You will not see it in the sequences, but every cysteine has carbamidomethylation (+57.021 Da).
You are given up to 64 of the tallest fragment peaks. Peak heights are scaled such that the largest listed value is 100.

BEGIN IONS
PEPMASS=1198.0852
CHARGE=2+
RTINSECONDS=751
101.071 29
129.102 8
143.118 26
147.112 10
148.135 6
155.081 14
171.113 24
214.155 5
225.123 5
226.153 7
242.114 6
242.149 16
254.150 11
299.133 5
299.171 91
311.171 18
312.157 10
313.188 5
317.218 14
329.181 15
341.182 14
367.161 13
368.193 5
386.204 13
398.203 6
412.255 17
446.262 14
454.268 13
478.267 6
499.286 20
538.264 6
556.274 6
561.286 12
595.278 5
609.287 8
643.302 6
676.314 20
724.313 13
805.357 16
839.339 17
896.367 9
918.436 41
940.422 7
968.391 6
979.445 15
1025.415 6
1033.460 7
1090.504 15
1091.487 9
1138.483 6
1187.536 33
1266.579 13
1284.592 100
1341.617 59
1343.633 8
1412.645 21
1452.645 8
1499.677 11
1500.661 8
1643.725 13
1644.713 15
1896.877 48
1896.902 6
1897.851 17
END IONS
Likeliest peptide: GIQLSPGVGSSAGPPGDLEDDEGLK (confidence 0.99)
PTMs: none
Formula: C101H163N27O40
Error: +0.3 ppm
Share of listed intensity explained: 75%
Cleavages seen: 18 of 24
Neutral mass: 2394.156 Da
Order taken from the database: G1-I2, P6-V8, G9-S10, P15-G16, G23-L24
Peak assignments: 147.112: y1 | 317.218: y3 | 446.262: y4 | 561.286: y5 | 676.314: y6 | 805.357: y7 | 918.436: y8 | 1033.460: y9 | 1187.536: y11 | 1284.592: y12 | 1341.617: y13 | 1412.645: y14 | 1499.677: y15 | 1643.725: y17 | 1896.877: y20 | 171.113: b2 | 299.171: b3 | 412.255: b4 | 499.286: b5 | 129.102: y1-H2O | 1266.579: y12-H2O | 940.422: y20-NH3++ | 143.118: a2 | 155.081: internal PG | 214.155: internal IQ-CO | 242.114: internal SPG | 242.149: internal IQ | 254.150: internal PGV | 311.171: internal PGVG | 329.181: internal QLS | 341.182: internal SPGV | 367.161: internal PPGD | 398.203: internal PGVGS | 609.287: internal PPGDLE | 101.071: Imm-Q

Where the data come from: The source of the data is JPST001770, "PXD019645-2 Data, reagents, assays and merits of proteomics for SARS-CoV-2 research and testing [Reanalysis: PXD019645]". The proteins had been digested by trypsin. The peptides were measured on Orbitrap Fusion Lumos.